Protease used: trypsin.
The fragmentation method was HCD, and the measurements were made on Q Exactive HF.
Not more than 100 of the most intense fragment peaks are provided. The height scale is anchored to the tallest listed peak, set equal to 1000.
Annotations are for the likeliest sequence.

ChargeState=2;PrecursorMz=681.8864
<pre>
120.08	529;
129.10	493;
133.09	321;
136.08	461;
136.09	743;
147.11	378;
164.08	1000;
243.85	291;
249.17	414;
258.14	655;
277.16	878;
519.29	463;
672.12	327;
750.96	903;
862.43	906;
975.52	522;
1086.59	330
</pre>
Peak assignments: 129.10 = y(1)-H2O; 136.09 = a(1); 147.11 = y(1); 164.08 = b(1); 249.17 = a(2); 258.14 = y(2)-NH3; 277.16 = b(2); 519.29 = b(4); 862.43 = b(7); 975.52 = b(8); 1086.59 = y(9)
Best candidate: (+26.02)-HLLEVEDLLQK
Confidence: 80%
Other possibilities: none in contention
Neutral mass: 1361.758 Da